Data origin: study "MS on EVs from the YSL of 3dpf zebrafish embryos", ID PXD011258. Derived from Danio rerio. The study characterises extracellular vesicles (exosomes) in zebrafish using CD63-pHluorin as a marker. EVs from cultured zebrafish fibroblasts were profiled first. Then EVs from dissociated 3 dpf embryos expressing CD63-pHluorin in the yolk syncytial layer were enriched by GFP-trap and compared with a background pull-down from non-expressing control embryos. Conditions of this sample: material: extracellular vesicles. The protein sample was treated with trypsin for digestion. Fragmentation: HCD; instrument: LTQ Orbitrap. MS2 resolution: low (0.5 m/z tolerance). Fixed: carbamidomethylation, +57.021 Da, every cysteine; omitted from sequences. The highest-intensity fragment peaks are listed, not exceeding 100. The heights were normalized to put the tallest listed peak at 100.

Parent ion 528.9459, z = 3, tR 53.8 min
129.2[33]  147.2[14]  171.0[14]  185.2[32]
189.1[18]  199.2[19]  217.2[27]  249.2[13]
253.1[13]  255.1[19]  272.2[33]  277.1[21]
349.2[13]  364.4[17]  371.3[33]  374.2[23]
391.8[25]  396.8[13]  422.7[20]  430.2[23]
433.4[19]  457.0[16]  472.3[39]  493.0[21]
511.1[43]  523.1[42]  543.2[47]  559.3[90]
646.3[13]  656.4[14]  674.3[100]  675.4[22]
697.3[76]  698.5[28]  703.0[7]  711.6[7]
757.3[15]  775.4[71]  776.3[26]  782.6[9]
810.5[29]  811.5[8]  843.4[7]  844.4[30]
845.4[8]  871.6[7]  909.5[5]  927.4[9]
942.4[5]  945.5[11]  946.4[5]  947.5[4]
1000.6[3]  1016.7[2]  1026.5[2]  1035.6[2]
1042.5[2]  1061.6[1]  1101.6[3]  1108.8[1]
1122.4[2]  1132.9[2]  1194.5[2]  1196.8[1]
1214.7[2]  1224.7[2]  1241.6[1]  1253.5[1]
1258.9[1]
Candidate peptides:
#1 GEKDIPGLTDSTVPR (prob. 0.99)
Modifications: none
Chemical formula: C67H113N19O25
Mass error: +0.2 ppm
Cleavages seen: 10 of 14
Protein: 40S ribosomal protein S6 (rps6, Q6DHL6)
Location: 117-131
Observed mass: 1583.816 Da
Ion assignments: y_6 (674.3); y_5 (559.3); b_7 (697.3); y_7 (775.4); b_5 (543.2); precursor-H2O^3 (523.1); y_4 (472.3); y_2 (272.2); y_3 (371.3); b_8 (810.5); b_7 isotope (698.5); y_7 isotope (776.3); b_4 (430.2); y_6 isotope (675.4); y_2-NH3 (255.1); y_7-H2O (757.3); y_6-H2O (656.4); b_7^2 (349.2); b_8-H2O^2 (396.8); y_9 (945.5); b_8 isotope (811.5); y_9 isotope (946.4); b_12 (1214.7); y_10 (1042.5); b_10 (1026.5)